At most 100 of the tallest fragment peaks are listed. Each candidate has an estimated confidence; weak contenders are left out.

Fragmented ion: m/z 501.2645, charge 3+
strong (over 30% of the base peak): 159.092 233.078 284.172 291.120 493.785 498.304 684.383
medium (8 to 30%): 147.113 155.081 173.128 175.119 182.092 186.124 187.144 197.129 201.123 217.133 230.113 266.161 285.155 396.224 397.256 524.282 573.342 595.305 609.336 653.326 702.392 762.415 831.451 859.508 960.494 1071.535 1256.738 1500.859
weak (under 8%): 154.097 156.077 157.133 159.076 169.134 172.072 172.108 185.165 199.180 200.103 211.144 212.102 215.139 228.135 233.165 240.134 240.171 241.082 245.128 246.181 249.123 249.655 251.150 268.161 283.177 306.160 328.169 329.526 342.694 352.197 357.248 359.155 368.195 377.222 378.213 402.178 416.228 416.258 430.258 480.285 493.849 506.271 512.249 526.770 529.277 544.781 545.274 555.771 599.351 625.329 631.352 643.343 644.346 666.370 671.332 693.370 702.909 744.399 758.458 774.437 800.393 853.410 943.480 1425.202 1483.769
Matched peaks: y1 (147.113), imm. W (159.092), a2 (172.108), b2-H2O (182.092), b2 (200.103), y4 2+ (249.655), y2-H2O (266.161), y2 (284.172), y5 2+ (342.694), int(TLH) (352.197), int(TQE) (359.155), b4-H2O (396.224), y3 (397.256), y6 2+ (416.228), y4 (498.304), b5-H2O (524.282), y8 2+ (544.781), y9 2+ (595.305), a6 (643.343), b6-H2O (653.326), y5-H2O (666.370), b6 (671.332), y5 (684.383), b7-H2O (800.393), y6 (831.451), y7 (960.494), y8-NH3 (1071.535)
Peptide: QALTQEFWTLHK
Match confidence: 0.99
Calculated monoisotopic mass: 1500.7725 Da; Precursor error: -0.6 ppm; Share of listed intensity explained: 42%; Bond coverage: 10 of 11; From protein: DNA-directed RNA polymerase, mitochondrial (Polrmt, Q8BKF1); Protein's organism: Mus musculus; Residues whose order the peaks leave open: Q1-A2

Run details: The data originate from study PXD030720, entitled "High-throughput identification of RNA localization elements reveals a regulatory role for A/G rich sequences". Organism: Mus musculus. Sample conditions: material: RNA pull-down eluate from differentiated neuronal cell lysate; extract: desthiobiotinylated RNA affinity purification. Peptides were produced with trypsin as the protease. Mass spectrometer used: Q Exactive HF. Charge deconvolution was applied to those fragments whose charge was readable.